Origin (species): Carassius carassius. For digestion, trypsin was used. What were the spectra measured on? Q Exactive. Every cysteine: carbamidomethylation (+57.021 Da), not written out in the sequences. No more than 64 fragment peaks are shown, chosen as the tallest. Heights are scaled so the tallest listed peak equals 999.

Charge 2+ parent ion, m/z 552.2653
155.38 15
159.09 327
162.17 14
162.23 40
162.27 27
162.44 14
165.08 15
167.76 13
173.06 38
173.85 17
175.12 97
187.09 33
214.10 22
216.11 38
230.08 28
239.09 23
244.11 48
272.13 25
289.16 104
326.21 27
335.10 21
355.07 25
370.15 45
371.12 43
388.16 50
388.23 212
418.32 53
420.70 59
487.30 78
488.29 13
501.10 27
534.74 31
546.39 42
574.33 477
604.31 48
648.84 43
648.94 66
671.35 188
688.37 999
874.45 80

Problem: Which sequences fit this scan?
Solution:
1. DGGWNSVVNR [0.99]

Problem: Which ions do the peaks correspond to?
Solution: 159.09 immonium W, 173.06 b2+, 175.12 y1+, 216.11 int GW-CO, 230.08 b3+, 244.11 int GW, 272.13 y2-NH3+, 289.16 y2+, 370.15 int WNS-H2O, 388.16 int WNS, 388.23 y3+, 487.30 y4+, 574.33 y5+, 671.35 y6-NH3+, 688.37 y6+, 874.45 y7+

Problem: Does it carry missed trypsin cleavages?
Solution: Zero.

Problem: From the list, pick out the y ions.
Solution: y1, y2, y3, y4, y5, y6 and y7.

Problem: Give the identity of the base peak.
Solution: m/z 688.37 is identified as y6+, representing the last 6 residues (NSVVNR), charge 1+.